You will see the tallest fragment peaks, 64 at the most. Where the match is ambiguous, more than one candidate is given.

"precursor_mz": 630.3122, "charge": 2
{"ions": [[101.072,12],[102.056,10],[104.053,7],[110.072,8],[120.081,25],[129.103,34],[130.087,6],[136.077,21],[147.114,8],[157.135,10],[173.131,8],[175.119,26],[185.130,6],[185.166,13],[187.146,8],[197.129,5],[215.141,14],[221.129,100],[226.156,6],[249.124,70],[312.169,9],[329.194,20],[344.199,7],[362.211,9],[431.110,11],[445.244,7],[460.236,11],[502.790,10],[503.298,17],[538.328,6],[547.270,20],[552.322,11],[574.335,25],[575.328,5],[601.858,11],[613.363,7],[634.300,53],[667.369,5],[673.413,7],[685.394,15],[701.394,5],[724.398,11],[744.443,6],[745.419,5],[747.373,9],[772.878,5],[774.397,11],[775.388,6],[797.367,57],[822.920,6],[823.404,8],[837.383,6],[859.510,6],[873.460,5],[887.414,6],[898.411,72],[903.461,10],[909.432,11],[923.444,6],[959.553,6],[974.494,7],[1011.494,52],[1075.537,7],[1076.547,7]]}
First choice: TFLTYSSMPGR, high, 99%
Modifications: none; Molecular formula: C56H86N14O17S; Calculated monoisotopic mass: 1258.6016 Da; Error: +6.5 ppm; Intensity explained: 60%; Bonds covered: 8 of 10; Protein: Acetyltransferase (SAMN02745219_00380, A0A1M6BBU5); Position in protein: 306-316; Neutral mass: 1258.610 Da
Peak assignments:
m/z 104.053: imm M
m/z 120.081: imm F
m/z 136.077: imm Y
m/z 175.119: y1
m/z 187.146: int(LT-CO)
m/z 197.129: int(LT-H2O)
m/z 215.141: int(LT)
m/z 221.129: a2
m/z 249.124: b2
m/z 312.169: y3-NH3
m/z 329.194: y3
m/z 344.199: b3-H2O
m/z 362.211: b3
m/z 445.244: b4-H2O
m/z 460.236: y4
m/z 547.270: y5
m/z 634.300: y6
m/z 797.367: y7
m/z 898.411: y8
m/z 1011.494: y9

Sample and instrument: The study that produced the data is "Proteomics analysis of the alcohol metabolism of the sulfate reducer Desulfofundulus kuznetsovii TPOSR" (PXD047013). The analysed material came from Desulfofundulus sp. TPOSR. Sample details: strain: TPOSR (DSM 110707); genome: GCF_011393055.1; material: cells; treatment: lactate (20 mM) as electron donor; time: mid-exponential phase. The digesting enzyme was trypsin. Run on Orbitrap Exploris 480, fragmented with HCD.